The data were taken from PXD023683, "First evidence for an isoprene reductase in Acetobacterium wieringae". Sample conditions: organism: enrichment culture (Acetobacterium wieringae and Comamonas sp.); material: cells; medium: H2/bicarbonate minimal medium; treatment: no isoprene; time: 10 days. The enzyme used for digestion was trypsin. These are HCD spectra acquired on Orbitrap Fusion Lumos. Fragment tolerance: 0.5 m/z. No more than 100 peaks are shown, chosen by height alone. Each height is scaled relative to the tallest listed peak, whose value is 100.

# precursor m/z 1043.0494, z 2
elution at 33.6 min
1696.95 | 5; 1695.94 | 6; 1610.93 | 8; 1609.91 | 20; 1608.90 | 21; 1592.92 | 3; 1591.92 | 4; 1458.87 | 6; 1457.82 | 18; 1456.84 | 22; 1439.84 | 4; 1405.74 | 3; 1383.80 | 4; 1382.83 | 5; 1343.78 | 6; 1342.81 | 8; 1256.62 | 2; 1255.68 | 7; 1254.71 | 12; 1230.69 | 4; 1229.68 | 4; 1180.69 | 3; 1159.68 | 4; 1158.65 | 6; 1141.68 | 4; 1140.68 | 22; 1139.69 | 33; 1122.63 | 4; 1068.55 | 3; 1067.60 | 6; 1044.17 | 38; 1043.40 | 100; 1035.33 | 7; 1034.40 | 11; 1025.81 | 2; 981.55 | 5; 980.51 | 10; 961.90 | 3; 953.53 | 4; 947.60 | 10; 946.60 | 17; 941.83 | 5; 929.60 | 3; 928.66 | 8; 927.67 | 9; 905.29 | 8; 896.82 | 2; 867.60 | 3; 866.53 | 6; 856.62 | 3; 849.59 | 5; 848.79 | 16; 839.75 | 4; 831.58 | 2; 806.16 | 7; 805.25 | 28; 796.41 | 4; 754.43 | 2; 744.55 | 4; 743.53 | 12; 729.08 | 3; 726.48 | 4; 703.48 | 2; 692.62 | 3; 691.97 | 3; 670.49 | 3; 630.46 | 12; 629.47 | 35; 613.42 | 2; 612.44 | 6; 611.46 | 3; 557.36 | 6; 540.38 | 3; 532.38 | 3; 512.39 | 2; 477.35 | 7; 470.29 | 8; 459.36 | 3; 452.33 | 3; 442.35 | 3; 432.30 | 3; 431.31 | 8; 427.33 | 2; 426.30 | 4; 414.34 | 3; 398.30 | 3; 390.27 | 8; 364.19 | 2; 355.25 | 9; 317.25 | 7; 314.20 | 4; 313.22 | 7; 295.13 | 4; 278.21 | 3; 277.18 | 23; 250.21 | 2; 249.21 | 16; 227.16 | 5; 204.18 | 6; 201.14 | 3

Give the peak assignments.
204.18 y2, 249.21 a2, 277.18 b2, 317.25 y3, 390.27 b3, 414.34 y4-NH3, 431.31 y4, 432.30 y4 M+1, 459.36 b4-H2O, 477.35 b4, 532.38 y5, 611.46 y6-H2O, 612.44 y6-NH3, 613.42 y6-NH3 M+1, 629.47 y6, 630.46 y6 M+1, 691.97 y13^2+, 703.48 b6, 726.48 y7-NH3, 729.08 b13^2+, 743.53 y7, 744.55 y7 M+1, 805.25 y15^2+, 831.58 b7, 848.79 y16^2+, 856.62 y8, 905.29 y17^2+, 927.67 y9, 946.60 b8, 947.60 b8 M+1, 1034.40 precursor-H2O^2+, 1122.63 y11-NH3, 1139.69 y11, 1158.65 b10, 1159.68 b10 M+1, 1229.68 b11, 1230.69 b11 M+1, 1254.71 y12, 1255.68 y12 M+1, 1342.81 b12, 1343.78 b12 M+1, 1382.83 y13, 1383.80 y13 M+1, 1439.84 b13-NH3, 1456.84 b13, 1457.82 b13 M+1, 1591.92 y15-NH3, 1592.92 y15-NH3 M+1, 1608.90 y15, 1609.91 y15 M+1, 1695.94 y16, 1696.95 y16 M+1

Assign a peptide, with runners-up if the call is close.
* YLLSPEKDPDALNPTNLGK [99%]